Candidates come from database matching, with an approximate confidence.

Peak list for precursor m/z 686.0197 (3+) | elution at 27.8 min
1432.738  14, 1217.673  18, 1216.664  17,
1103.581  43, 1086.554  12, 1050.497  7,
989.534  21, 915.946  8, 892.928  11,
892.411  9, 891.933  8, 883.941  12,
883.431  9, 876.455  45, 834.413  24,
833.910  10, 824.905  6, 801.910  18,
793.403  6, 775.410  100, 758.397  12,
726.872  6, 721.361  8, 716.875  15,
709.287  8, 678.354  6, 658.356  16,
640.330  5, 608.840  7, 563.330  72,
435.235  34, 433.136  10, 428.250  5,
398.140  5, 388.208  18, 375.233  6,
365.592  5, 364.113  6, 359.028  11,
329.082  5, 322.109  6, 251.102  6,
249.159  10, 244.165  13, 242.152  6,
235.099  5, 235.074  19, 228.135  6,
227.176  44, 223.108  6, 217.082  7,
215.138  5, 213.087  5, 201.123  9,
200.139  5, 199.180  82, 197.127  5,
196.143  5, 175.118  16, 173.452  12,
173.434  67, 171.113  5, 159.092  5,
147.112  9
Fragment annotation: 175.118 = y1; 197.127 = internal LT-H2O; 199.180 = a2; 200.139 = internal LN-CO; 213.087 = internal PD; 215.138 = internal LT; 217.082 = internal SE; 223.108 = internal YS-CO; 227.176 = b2; 228.135 = internal LN; 235.074 = internal SM[Oxidation]; 251.102 = internal YS; 322.109 = internal SM[Oxidation]S; 388.208 = y6^2; 398.140 = internal YSM[Oxidation]; 435.235 = y3; 563.330 = y4; 608.840 = y10^2; 678.354 = y5; 716.875 = y12^2; 775.410 = y6; 801.910 = y14-CH4SO^2; 824.905 = y14-H2O^2; 833.910 = y14^2; 876.455 = y7; 989.534 = y8; 1086.554 = y9-NH3; 1103.581 = y9; 1216.664 = y10; 1217.673 = y10+i; 1432.738 = y12
Peptide matches:
  ILYSM[Oxidation]SELNLTPDKPYR, probability 0.99
PTMs: oxidation on M5 | Molecular formula: C92H146N22O29S | Monoisotopic mass: 2055.0347 Da | Mass error: +1.3 ppm | Backbone bonds with an ion: 12 of 16 | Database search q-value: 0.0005 | Taxon: Clostridioides difficile

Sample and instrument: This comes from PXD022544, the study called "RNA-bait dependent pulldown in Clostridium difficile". Species: Clostridioides difficile 630. Sample details: strain: 630; material: cell lysate; extract: RNA-bait pull-down eluate (streptavidin beads). Proteins were digested with trypsin. Spectra were recorded on Orbitrap Fusion using HCD fragmentation.